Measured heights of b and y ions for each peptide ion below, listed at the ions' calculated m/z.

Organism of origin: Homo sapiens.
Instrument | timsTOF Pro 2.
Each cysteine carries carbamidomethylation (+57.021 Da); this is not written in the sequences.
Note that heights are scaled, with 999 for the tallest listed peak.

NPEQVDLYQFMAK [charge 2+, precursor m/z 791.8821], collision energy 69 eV
Mz:1114.560, ab:999, assignment:y9
Mz:496.259, ab:877, assignment:y4
Mz:1015.492, ab:851, assignment:y8
Mz:568.273, ab:812, assignment:b5
Mz:218.150, ab:760, assignment:y2
Mz:787.381, ab:728, assignment:y6
Mz:1242.619, ab:554, assignment:y10
Mz:349.190, ab:509, assignment:y3
Mz:900.465, ab:509, assignment:y7
Mz:212.103, ab:483, assignment:b2
Mz:796.384, ab:470, assignment:b7
Mz:624.317, ab:464, assignment:y5
Mz:341.146, ab:412, assignment:b3
Mz:1234.574, ab:316, assignment:b10
Mz:683.299, ab:309, assignment:b6
Mz:1087.505, ab:251, assignment:b9
Mz:1371.661, ab:174, assignment:y11
Mz:469.204, ab:129, assignment:b4
Mz:959.447, ab:129, assignment:b8

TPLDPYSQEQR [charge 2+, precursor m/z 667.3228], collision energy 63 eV
Mz:907.427, ab:999, assignment:y7
Mz:303.178, ab:191, assignment:y2
Mz:647.311, ab:160, assignment:y5
Mz:810.374, ab:155, assignment:y6
Mz:1022.454, ab:139, assignment:y8
Mz:199.108, ab:106, assignment:b2
Mz:427.219, ab:105, assignment:b4
Mz:175.119, ab:101, assignment:y1
Mz:560.279, ab:91, assignment:y4
Mz:312.192, ab:82, assignment:b3
Mz:432.220, ab:73, assignment:y3
Mz:1135.538, ab:63, assignment:y9
Mz:1232.591, ab:34, assignment:y10
Mz:902.425, ab:27, assignment:b8

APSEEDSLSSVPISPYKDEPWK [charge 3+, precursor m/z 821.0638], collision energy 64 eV
Mz:1149.557, ab:999, assignment:y9
Mz:1359.694, ab:843, assignment:y11
Mz:680.351, ab:778, assignment:y11 2+
Mz:575.282, ab:750, assignment:y9 2+
Mz:1062.526, ab:715, assignment:y8
Mz:829.357, ab:707, assignment:b8
Mz:430.245, ab:653, assignment:y3
Mz:333.192, ab:544, assignment:y2
Mz:256.129, ab:529, assignment:b3
Mz:559.287, ab:490, assignment:y4
Mz:629.241, ab:447, assignment:b6
Mz:802.409, ab:435, assignment:y6
Mz:280.147, ab:400, assignment:y4 2+
Mz:531.766, ab:369, assignment:y8 2+
Mz:716.273, ab:369, assignment:b7
Mz:1147.047, ab:365, assignment:y20 2+
Mz:401.708, ab:358, assignment:y6 2+
Mz:385.172, ab:354, assignment:b4
Mz:1195.573, ab:346, assignment:y21 2+
Mz:729.885, ab:315, assignment:y12 2+
Mz:1003.421, ab:299, assignment:b10
Mz:916.975, ab:272, assignment:y16 2+
Mz:965.473, ab:264, assignment:y7
Mz:674.314, ab:245, assignment:y5
Mz:916.389, ab:237, assignment:b9
Mz:514.214, ab:229, assignment:b5
Mz:816.917, ab:229, assignment:y14 2+
Mz:974.489, ab:225, assignment:y17 2+
Mz:1103.531, ab:198, assignment:y19 2+
Mz:1458.763, ab:198, assignment:y12
Mz:1102.490, ab:194, assignment:b11
Mz:1016.473, ab:187, assignment:b19 2+
Mz:873.459, ab:171, assignment:y15 2+
Mz:1039.010, ab:171, assignment:y18 2+
Mz:1659.775, ab:155, assignment:b16
Mz:169.097, ab:132, assignment:b2
Mz:1545.795, ab:97, assignment:y13
Mz:1632.827, ab:93, assignment:y14
Mz:1262.642, ab:39, assignment:y10
Mz:1399.659, ab:35, assignment:b14

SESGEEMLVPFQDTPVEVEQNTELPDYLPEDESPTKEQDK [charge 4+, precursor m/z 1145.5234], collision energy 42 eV
Mz:1174.542, ab:999, assignment:y20 2+
Mz:701.820, ab:987, assignment:y12 2+
Mz:390.198, ab:928, assignment:y3
Mz:945.934, ab:868, assignment:y16 2+
Mz:758.362, ab:761, assignment:y13 2+
Mz:897.407, ab:749, assignment:y15 2+
Mz:147.113, ab:701, assignment:y1
Mz:750.261, ab:666, assignment:b7
Mz:519.241, ab:654, assignment:y4
Mz:1515.209, ab:654, assignment:y26 2+
Mz:845.436, ab:606, assignment:y7
Mz:1002.476, ab:571, assignment:y17 2+
Mz:1061.511, ab:500, assignment:y9
Mz:1678.781, ab:500, assignment:y14
Mz:1352.627, ab:488, assignment:y23 2+
Mz:748.384, ab:416, assignment:y6
Mz:1402.633, ab:416, assignment:y12
Mz:962.414, ab:297, assignment:b9
Mz:1890.860, ab:274, assignment:y16
Mz:863.345, ab:119, assignment:b8
Mz:1515.717, ab:107, assignment:y13

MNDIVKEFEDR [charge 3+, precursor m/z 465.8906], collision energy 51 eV
Mz:175.119, ab:999, assignment:y1
Mz:566.257, ab:849, assignment:y4
Mz:695.299, ab:819, assignment:y5
Mz:419.188, ab:679, assignment:y3
Mz:632.812, ab:549, assignment:y10 2+
Mz:1035.547, ab:529, assignment:y8
Mz:823.394, ab:509, assignment:y6
Mz:290.146, ab:230, assignment:y2

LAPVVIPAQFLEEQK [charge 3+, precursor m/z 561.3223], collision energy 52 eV
Mz:646.341, ab:999, assignment:y5
Mz:282.181, ab:902, assignment:b3
Mz:480.318, ab:874, assignment:b5
Mz:1400.778, ab:874, assignment:y12
Mz:381.250, ab:860, assignment:b4
Mz:545.282, ab:860, assignment:y9 2+
Mz:533.257, ab:846, assignment:y4
Mz:404.214, ab:763, assignment:y3
Mz:793.409, ab:666, assignment:y6
Mz:593.402, ab:583, assignment:b6
Mz:921.468, ab:583, assignment:y7
Mz:992.505, ab:513, assignment:y8
Mz:275.171, ab:486, assignment:y2
Mz:889.551, ab:139, assignment:b9